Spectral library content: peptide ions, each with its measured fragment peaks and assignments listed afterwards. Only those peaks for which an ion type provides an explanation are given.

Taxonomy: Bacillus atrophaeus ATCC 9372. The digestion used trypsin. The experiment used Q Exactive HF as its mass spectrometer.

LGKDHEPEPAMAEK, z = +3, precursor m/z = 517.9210
110.072 6 H immonium
129.102 27 y1-H2O
130.086 13 y1-NH3
141.103 7 b3-H2O^2
147.113 18 y1
169.098 16 int PA
171.113 5 b2
186.124 9 int GK
199.108 23 b4-NH3^2
227.102 29 int EP
253.094 7 int DH
258.144 8 y2-H2O
276.154 15 y2
300.138 7 int PAM
323.665 21 y6^2
340.672 10 b6^2
347.193 13 y3
371.173 12 int PAMA
380.687 9 b7-NH3^2
382.136 9 int DHE
389.202 9 b7^2
436.714 13 y8^2
438.209 7 int GKDH
453.719 10 b8^2
478.233 17 y4
523.300 6 a5
537.769 10 b10^2
549.267 17 y5
551.297 15 b5
646.324 100 y6
662.329 8 b6-H2O
663.321 7 b6-NH3
680.336 27 b6
711.329 9 y13-NH3^2
719.836 15 y13^2
757.352 9 y7-H2O
775.358 9 y7
872.411 30 y8
906.442 6 b8
How sure: 99%

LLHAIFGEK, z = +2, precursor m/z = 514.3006
84.081 13 K-NH3 immonium
86.097 49 L/I immonium
102.055 3 E immonium
110.071 45 H immonium
120.081 4 F immonium
129.102 20 y1-H2O
130.086 12 y1-NH3
147.112 23 y1
181.107 3 int HA-CO
187.071 2 int GE
199.180 31 a2
209.103 16 int HA
227.174 6 b2
251.149 8 int LH
258.144 3 y2-H2O
276.154 3 y2
322.186 13 int LHA
333.176 11 y3
334.138 2 int FGE
346.222 6 b3-H2O
364.233 19 b3
392.209 4 y7-H2O^2
401.215 100 y7^2
435.270 10 b4
457.756 15 y8^2
469.254 4 int HAIF
480.244 20 y4
548.353 5 b5
593.328 22 y5
664.365 42 y6
752.450 2 b7
801.423 27 y7
914.509 2 y8
How sure: 99%

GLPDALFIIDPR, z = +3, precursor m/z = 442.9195
120.081 13 F immonium
143.118 32 a2
171.113 5 b2
175.119 8 y1
185.091 2 int PD-CO
213.087 9 int PD
229.118 2 int ID
233.165 2 int LF-CO
254.160 2 y2-H2O
255.142 2 y2-NH3
261.159 2 int LF
272.171 100 y2
284.124 20 int PDA
300.157 1 int DAL
332.196 2 int ALF
387.197 2 y3
397.208 8 int LPDA
454.230 3 b5
500.283 5 y4
539.319 3 a6
544.276 10 int PDALF
567.312 2 b6
613.365 4 y5
760.429 4 y6
How sure: 99%

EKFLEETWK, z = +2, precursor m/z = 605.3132
84.081 66 K-NH3 immonium
86.097 31 L/I immonium
120.081 13 F immonium
129.102 100 y1-H2O
130.086 11 y1-NH3
147.113 16 y1
159.092 9 W immonium
240.134 36 b2-H2O
258.144 6 b2
288.134 7 int TW
333.190 14 y2
387.200 9 b3-H2O
405.216 11 b3
434.238 11 y3
540.791 8 y8^2
563.279 14 y4
596.303 12 p-H2O^2
596.797 13 p-NH3^2
692.325 25 y5
805.410 27 y6
952.478 44 y7
How sure: 99%

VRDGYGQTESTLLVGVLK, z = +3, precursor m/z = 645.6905
136.075 36 Y immonium
147.112 30 y1
185.164 11 int LV-CO
186.087 8 int GQ
187.143 10 int TL-CO
203.102 9 int TE-CO
213.085 11 int TE-H2O
213.158 8 int LV
215.138 13 int TL
231.097 19 int TE
239.150 8 b2-NH3
260.197 34 y2
270.182 12 int LVG
341.257 10 y3-H2O
359.264 11 y3
369.249 15 int LVGV
416.286 66 y4
430.208 29 b8-H2O^2
439.212 9 b8^2
494.728 22 b9-H2O^2
515.352 71 y5
538.246 8 b10-H2O^2
563.292 10 a5
591.288 45 b5
628.438 100 y6
648.308 50 b6
741.521 59 y7
748.369 21 a7
776.365 84 b7
842.565 36 y8
849.418 14 a8
859.408 29 b8-H2O
877.413 25 b8
929.598 94 y9
1006.449 22 b9
1040.634 8 y10-H2O
1058.644 29 y10
1075.467 9 b10-H2O
1159.690 18 y11
1176.528 15 b11-H2O
How sure: 99%